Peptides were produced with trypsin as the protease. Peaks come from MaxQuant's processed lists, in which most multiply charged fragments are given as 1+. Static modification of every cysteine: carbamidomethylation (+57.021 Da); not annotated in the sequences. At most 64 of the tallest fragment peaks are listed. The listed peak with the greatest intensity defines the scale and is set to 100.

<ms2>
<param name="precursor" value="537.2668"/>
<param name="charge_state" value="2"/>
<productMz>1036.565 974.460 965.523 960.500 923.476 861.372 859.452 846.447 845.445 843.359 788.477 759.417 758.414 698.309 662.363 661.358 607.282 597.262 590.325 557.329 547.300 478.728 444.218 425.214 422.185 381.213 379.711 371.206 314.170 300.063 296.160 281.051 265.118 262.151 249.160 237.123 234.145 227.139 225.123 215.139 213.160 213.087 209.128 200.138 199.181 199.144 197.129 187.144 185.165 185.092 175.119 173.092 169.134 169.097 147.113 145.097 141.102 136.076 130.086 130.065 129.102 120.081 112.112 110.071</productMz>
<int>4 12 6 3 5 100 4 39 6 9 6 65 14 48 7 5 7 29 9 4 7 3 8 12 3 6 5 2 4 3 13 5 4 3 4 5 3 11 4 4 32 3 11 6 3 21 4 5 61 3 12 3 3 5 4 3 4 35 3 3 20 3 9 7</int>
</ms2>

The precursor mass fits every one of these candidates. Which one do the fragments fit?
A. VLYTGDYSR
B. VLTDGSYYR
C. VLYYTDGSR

A, peptide VLYTGDYSR. Per candidate, the matched b and y ions number 8 for A, 4 for B and 6 for C.

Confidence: 0.99
Peak identities: imm(Y) = 136.076; y1 = 175.119; a2 = 185.165; b2 = 213.160; YT-CO internal = 237.123; y2 = 262.151; YT internal = 265.118; y7-H2O++ = 422.185; y3 = 425.214; y8-H2O++ = 478.728; y5 = 597.262; y6 = 698.309; y7-H2O = 843.359; y7 = 861.372; y8 = 974.460